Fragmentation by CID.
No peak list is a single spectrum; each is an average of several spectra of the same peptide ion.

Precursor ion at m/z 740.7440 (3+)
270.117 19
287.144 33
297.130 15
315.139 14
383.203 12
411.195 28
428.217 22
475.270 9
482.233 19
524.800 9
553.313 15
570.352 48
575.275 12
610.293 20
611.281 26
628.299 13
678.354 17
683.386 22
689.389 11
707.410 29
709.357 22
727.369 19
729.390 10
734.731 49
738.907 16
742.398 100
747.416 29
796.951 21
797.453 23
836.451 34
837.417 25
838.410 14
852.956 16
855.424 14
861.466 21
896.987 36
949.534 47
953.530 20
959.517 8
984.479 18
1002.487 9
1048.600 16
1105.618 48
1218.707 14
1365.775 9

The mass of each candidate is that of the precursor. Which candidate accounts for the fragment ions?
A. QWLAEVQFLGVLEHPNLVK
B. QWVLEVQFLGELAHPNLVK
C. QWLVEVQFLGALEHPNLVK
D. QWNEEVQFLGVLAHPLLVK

Choice A (QWLAEVQFLGVLEHPNLVK). Matched b and y fragment ions: 23 for A, 4 for B, 9 for C and 2 for D.

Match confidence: firm
Interpreted peaks: a(2) 287.144, b(2)-H2O 297.130, b(2) 315.139, b(3)-NH3 411.195, b(3) 428.217, y(8)^2 475.270, b(4)-NH3 482.233, y(9)^2 524.800, y(10)^2 553.313, y(5) 570.352, b(5)-H2O 610.293, b(5) 628.299, y(12)^2 683.386, y(6) 707.410, b(6)-H2O 709.357, b(6) 727.369, prec-H2O^3 734.731, y(13)-NH3^2 738.907, y(13)^2 747.416, y(14)^2 796.951, y(14)^2 iso1 797.453, y(7) 836.451, b(7)-H2O 837.417, b(7)-H2O iso1 838.410, y(15)-NH3^2 852.956, b(7) 855.424, y(15)^2 861.466, y(16)^2 896.987, y(8) 949.534, y(17)^2 953.530, b(8)-H2O 984.479, b(8) 1002.487, y(9) 1048.600, y(10) 1105.618, y(11) 1218.707, y(12) 1365.775